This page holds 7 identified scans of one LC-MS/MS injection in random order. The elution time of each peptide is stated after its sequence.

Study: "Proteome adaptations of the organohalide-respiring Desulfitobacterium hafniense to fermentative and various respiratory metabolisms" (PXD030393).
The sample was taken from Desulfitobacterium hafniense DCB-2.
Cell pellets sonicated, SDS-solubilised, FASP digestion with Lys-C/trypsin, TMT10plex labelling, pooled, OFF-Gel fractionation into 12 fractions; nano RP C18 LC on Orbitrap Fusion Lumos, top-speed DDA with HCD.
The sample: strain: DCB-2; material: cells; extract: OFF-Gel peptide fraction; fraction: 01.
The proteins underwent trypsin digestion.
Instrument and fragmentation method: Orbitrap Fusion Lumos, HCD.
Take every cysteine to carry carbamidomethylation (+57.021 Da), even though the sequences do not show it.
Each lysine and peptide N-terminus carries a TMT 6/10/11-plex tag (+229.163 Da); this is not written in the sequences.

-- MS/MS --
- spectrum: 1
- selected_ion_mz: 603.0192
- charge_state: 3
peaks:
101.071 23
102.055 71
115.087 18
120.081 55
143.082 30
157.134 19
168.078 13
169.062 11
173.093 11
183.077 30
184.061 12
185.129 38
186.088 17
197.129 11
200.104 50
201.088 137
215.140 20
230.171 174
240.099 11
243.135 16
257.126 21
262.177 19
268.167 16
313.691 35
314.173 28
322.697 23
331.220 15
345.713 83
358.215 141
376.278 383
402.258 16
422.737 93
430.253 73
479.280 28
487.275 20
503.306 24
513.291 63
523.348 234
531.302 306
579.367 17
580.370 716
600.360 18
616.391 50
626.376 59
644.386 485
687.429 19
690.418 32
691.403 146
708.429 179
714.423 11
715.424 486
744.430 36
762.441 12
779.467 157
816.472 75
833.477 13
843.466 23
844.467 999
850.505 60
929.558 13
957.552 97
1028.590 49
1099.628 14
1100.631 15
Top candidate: EATIAELAAQGFK
P(correct): 99%
Peak annotations:
ion	m/z
b6	844.467
y3	580.370
b5	715.424
b4	644.386
y1	376.278
b3	531.302
y2	523.348
y4	708.429
intact tag	230.171
y5	779.467
y4-NH3	691.403
int. AE	201.088
b7	957.552
a6	816.472
b2	430.253
imm. E	102.055
b3-H2O	513.291
y6	850.505
b4-H2O	626.376
imm. F	120.081
a4	616.391
int. AQ	200.104
b8	1028.590
int. IA	185.129
y4-H2O	690.418
int. AA	143.082
int. AE-H2O	183.077
int. IAE	314.173
a3	503.306
imm. Q	101.071
int. AQG	257.126
int. TI	215.140
int. IA-CO	157.134
a5	687.429
y2²⁺	262.177
int. AA-CO	115.087
int. QG	186.088
int. EL	243.135
a2	402.258
a1	331.220
b9 iso1	1100.631
b9	1099.628
y6-NH3	833.477
a7	929.558
y5-NH3	762.441
int. AT	173.093
int. TI-H2O	197.129
Elution time: 103.9 minutes

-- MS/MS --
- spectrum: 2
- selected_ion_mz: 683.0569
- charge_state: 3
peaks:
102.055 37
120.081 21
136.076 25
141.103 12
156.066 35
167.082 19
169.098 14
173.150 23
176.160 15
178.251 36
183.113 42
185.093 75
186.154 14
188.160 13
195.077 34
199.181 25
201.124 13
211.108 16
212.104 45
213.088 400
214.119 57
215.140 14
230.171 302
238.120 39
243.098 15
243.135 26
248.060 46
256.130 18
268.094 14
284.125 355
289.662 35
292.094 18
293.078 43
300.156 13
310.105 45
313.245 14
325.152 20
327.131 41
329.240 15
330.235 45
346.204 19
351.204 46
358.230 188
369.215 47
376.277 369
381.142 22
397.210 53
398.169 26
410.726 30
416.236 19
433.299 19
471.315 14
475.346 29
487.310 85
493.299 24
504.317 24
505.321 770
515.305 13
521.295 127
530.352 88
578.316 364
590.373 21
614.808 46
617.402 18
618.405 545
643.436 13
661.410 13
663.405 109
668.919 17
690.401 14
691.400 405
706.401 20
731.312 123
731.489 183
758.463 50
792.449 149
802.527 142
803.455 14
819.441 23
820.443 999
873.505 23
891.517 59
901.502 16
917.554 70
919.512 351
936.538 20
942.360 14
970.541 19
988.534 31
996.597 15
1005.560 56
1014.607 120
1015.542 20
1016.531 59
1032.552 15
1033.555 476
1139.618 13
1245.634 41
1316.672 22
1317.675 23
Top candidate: QYGLEVNPDALIEK
P(correct): 99%
Peak annotations:
ion	m/z
b5	820.443
y2	505.321
y3	618.405
b7	1033.555
b4	691.400
int. PD	213.088
y1	376.277
b3	578.316
int. PDA	284.125
b6	919.512
intact tag	230.171
b1	358.230
y4	731.489
a5	792.449
y5	802.527
b2	521.295
y7	1014.607
a4	663.405
y2-H2O	487.310
int. PD-CO	185.093
y6	917.554
a6	891.517
b7-NH3	1016.531
int. VN	214.119
a7	1005.560
int. PDAL	397.210
int. NP	212.104
a1	330.235
int. NPD	327.131
b9	1245.634
imm. E	102.055
int. LE	243.135
int. NPDA	398.169
imm. Y	136.076
a2	493.299
b10 iso1	1317.675
b10	1316.672
b7-H2O	1015.542
b6-H2O	901.502
y7-H2O	996.597
int. LE-CO	215.140
int. GLE	300.156
Elution time: 102.9 minutes

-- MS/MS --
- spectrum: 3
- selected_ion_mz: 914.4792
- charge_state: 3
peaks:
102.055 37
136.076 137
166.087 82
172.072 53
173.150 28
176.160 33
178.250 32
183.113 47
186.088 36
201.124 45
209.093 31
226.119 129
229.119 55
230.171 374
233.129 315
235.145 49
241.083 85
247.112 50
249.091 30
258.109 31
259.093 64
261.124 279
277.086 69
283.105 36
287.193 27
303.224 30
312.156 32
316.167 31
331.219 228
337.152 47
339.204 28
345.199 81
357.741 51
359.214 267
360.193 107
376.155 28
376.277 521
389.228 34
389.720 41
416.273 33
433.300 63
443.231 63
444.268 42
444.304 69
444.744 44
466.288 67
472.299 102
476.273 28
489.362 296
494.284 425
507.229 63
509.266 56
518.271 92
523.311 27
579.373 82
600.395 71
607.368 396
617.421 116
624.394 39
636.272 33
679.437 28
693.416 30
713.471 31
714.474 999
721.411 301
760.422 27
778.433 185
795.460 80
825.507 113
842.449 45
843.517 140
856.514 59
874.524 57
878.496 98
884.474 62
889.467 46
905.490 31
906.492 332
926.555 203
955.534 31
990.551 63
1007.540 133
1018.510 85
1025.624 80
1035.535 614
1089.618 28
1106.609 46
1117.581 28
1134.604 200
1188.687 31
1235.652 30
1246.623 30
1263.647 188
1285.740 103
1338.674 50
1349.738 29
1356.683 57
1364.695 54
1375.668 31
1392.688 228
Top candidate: TYINGQEVEEPYVM(ox)EPQIK
P(correct): 99%
Peak annotations:
ion	m/z
y4	714.474
b7	1035.535
y1	376.277
b2	494.284
b3	607.368
intact tag	230.171
b6	906.492
int. PY-CO	233.129
b4	721.411
y2	489.362
int. PY	261.124
b1	331.219
b10	1392.688
y6-CH4SO	926.555
b8	1134.604
b9	1263.647
b5	778.433
y5	843.517
imm. Y	136.076
a7	1007.540
int. PQ	226.119
y3	617.421
y5-H2O	825.507
int. PYV	360.193
y9-CH4SO	1285.740
a6	878.496
int. EE-H2O	241.083
b7-NH3	1018.510
a3	579.373
y7-CH4SO	1025.624
y3-NH3	600.395
int. M(ox)E	277.086
a2	466.288
int. EE	259.093
y6	990.551
int. PYVM(ox)	507.229
int. EV	229.119
a10	1364.695
int. NG	172.072
y4²⁺	357.741
int. VM(ox)	247.112
b6-NH3	889.467
a8	1106.609
int. EV-CO	201.124
imm. E	102.055
int. GQ	186.088
int. PYVM(ox)E	636.272
y8-CH4SO	1188.687
b10-NH3	1375.668
int. QE	258.109
a1	303.224
b9-NH3	1246.623
y8-NH3	1235.652
a4	693.416
int. M(ox)E-CO	249.091
y9	1349.738
int. VM(ox)E	376.155
b2-H2O	476.273
y7	1089.618
b8-NH3	1117.581
int. PQI	339.204
b5-H2O	760.422
Elution time: 90.0 minutes

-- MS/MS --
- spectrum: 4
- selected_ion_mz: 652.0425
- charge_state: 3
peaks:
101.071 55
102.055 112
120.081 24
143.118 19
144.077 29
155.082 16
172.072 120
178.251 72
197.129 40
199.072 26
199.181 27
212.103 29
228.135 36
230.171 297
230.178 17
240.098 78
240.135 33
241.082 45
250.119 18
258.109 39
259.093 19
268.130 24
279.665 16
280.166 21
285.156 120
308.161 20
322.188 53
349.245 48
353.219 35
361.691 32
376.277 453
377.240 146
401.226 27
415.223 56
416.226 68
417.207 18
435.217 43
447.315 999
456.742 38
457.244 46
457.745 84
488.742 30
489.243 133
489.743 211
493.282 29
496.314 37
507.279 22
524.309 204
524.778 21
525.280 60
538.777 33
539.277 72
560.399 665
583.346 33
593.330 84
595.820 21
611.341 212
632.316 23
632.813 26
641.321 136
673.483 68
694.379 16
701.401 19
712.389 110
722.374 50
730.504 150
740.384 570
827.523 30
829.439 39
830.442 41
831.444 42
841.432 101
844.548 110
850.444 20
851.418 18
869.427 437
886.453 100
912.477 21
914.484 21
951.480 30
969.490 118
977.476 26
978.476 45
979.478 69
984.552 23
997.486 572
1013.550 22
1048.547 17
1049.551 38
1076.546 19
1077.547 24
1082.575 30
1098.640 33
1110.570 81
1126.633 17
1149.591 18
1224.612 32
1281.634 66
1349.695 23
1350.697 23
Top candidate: FFSEEQLNGLIAK
P(correct): 99%
Peak annotations:
ion	m/z
y2	447.315
y3	560.399
b6	997.486
b4	740.384
y1	376.277
b5	869.427
intact tag	230.171
b3	611.341
b2	524.309
y5	730.504
b1	377.240
int. NG	172.072
int. LNG	285.156
a6	969.490
imm. E	102.055
a4	712.389
y6	844.548
a5	841.432
b3-H2O	593.330
b7	1110.570
int. EQ-H2O	240.098
b6-H2O	979.478
y4	673.483
b9	1281.634
imm. Q	101.071
b4-H2O	722.374
a1	349.245
int. EE-H2O	241.082
int. EQ	258.109
a2	496.314
int. LN	228.135
a3	583.346
b8	1224.612
y6-NH3	827.523
a7	1082.575
int. NG-CO	144.077
imm. F	120.081
int. EE	259.093
b5-H2O	851.418
Elution time: 111.4 minutes

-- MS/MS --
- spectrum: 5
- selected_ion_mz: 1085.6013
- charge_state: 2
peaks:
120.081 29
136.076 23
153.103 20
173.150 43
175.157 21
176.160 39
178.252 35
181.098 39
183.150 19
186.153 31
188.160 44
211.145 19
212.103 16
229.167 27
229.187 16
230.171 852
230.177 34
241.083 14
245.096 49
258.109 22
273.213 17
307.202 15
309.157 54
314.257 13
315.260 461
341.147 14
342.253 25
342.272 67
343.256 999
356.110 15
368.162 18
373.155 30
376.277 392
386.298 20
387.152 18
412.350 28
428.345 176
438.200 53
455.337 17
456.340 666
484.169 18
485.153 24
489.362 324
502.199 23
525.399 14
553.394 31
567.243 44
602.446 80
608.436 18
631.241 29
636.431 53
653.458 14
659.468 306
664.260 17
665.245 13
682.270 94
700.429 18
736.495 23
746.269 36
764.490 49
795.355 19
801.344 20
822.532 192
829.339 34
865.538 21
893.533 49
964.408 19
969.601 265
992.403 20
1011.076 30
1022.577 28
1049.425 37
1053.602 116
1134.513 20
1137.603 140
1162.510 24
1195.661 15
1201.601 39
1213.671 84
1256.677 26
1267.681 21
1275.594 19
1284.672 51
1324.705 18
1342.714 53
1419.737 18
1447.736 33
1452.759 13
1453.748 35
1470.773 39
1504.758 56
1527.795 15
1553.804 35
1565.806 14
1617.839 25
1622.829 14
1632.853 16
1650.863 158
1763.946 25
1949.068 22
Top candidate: LLPM(ox)QEEDFYGILK
P(correct): 99%
Peak annotations:
ion	m/z
b1	343.256
intact tag	230.171
b2	456.340
a1	315.260
y1	376.277
y2	489.362
y4	659.468
y6	969.601
y5	822.532
a2	428.345
y12-CH4SO	1650.863
b8-CH4SO	1137.603
p-CH4SO²⁺	1053.602
y8	1213.671
y3	602.446
b11-CH4SO	1504.758
y9	1342.714
b4-CH4SO	636.431
b9-CH4SO	1284.672
b6-CH4SO	893.533
b5-CH4SO	764.490
int. PM(ox)	245.096
y10	1470.773
b8	1201.601
int. PM(ox)QEED	746.269
y10-NH3	1453.748
y11-CH4SO	1553.804
b10-CH4SO	1447.736
b3	553.394
int. PM(ox)Q	373.155
int. PM(ox)QEE	631.241
imm. F	120.081
b7-CH4SO	1022.577
y13-CH4SO	1763.946
b12-CH4SO	1617.839
imm. Y	136.076
int. PM(ox)QE	502.199
int. QE	258.109
int. LP-CO	183.150
int. LP	211.145
y9-H2O	1324.705
int. QEE	387.152
b4	700.429
int. FYG	368.162
y8-H2O	1195.661
a3	525.399
y10-H2O	1452.759
Elution time: 114.4 minutes

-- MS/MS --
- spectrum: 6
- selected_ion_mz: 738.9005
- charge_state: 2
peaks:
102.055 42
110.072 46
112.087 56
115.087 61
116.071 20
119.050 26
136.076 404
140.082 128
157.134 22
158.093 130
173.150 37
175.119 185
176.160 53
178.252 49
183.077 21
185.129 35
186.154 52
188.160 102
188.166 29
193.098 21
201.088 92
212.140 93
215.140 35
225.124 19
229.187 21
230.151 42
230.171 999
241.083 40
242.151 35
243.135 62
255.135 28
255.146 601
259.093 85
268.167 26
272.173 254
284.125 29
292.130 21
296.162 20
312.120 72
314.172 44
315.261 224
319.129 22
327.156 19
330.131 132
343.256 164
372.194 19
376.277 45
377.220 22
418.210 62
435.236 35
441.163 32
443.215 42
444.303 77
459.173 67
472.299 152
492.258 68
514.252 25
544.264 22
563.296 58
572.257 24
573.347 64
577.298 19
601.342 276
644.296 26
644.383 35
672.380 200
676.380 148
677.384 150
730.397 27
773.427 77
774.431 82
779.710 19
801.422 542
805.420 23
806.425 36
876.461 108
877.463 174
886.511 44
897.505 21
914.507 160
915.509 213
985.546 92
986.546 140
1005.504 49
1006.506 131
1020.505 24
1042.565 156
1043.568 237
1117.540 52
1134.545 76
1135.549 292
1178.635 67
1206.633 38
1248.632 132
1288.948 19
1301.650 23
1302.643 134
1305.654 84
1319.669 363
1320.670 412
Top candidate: IEEAELAGYPR
P(correct): 99%
Peak annotations:
ion	m/z
intact tag	230.171
y2-NH3	255.146
b5	801.422
imm. Y	136.076
b3	601.342
y2	272.173
a1	315.261
b4	672.380
y1	175.119
b1	343.256
b6	914.507
b8	1042.565
b2	472.299
y6	676.380
int. EEA	330.131
y1-NH3	158.093
y8	876.461
int. EA	201.088
b7	985.546
int. EE	259.093
a2	444.303
a5	773.427
y10	1134.545
int. EEA-H2O	312.120
y4	492.258
int. EEAE	459.173
a3	573.347
y3-NH3	418.210
int. EL	243.135
y5	563.296
imm. R-NH3	112.087
y9	1005.504
a6	886.511
int. AEL	314.172
int. EAEL	443.215
imm. E	102.055
int. EE-H2O	241.083
int. LA	185.129
int. LAG	242.151
a4	644.383
y3	435.236
int. EL-CO	215.140
y7	805.420
int. LA-CO	157.134
int. AGY	292.130
int. EA-H2O	183.077
int. AEL-H2O	296.162
int. EL-H2O	225.124
Elution time: 80.8 minutes

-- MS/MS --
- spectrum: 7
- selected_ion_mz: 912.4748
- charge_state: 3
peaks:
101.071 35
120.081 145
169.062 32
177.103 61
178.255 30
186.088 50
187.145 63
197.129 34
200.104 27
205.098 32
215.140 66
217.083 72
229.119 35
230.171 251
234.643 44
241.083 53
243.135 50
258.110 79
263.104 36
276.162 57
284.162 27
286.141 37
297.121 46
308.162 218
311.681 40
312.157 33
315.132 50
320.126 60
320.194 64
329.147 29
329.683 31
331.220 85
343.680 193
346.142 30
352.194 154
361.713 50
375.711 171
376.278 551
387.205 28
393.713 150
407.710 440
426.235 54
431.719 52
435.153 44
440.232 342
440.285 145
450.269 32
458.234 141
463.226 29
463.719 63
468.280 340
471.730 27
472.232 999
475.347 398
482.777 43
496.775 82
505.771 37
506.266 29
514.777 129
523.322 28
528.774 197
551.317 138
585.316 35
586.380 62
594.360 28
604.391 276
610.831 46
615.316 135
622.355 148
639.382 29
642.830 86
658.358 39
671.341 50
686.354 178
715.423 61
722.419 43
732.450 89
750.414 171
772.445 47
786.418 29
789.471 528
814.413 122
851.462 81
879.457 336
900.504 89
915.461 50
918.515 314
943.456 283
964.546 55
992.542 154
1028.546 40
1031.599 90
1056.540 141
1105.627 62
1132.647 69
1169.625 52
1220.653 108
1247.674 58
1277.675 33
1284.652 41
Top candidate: THM(ox)AQEILDGFDTLEGQEVK
P(correct): 99%
Peak annotations:
ion	m/z
b6²⁺	472.232
y1	376.278
y5	789.471
b5²⁺	407.710
y2	475.347
b2	468.280
b6-CH4SO	879.457
y6	918.515
b6	943.456
y3	604.391
intact tag	230.171
b3²⁺	308.162
b7²⁺	528.774
b4²⁺	343.680
b4	686.354
b5-CH4SO	750.414
b7-CH4SO	992.542
b4-CH4SO	622.355
a2	440.285
imm. F	120.081
b7	1056.540
b3-CH4SO	551.317
b3	615.316
b5	814.413
b9-CH4SO	1220.653
y7	1031.599
y4	732.450
y6-H2O	900.504
b9²⁺	642.830
b1	331.220
int. QE	258.110
int. DT	217.083
y8	1132.647
int. TL	215.140
int. TL-CO	187.145
b6-NH3²⁺	463.719
y3-H2O	586.380
b8-CH4SO	1105.627
y4-NH3	715.423
int. GF-CO	177.103
int. DGF	320.126
y9	1247.674
b8	1169.625
a6	915.461
int. GQ	186.088
int. EI	243.135
int. EGQ	315.132
b10²⁺	671.341
y5-NH3	772.445
int. EGQ-H2O	297.121
b2²⁺	234.643
int. DGFD	435.153
b9	1284.652
a7	1028.546
a4	658.358
int. LDG	286.141
int. FD	263.104
b8²⁺	585.316
imm. Q	101.071
int. LD	229.119
int. TL-H2O	197.129
b10-CH4SO	1277.675
b2-H2O	450.269
int. GF	205.098
b6-H2O²⁺	463.226
int. AQE	329.147
a5	786.418
int. AQ	200.104
Elution time: 96.9 minutes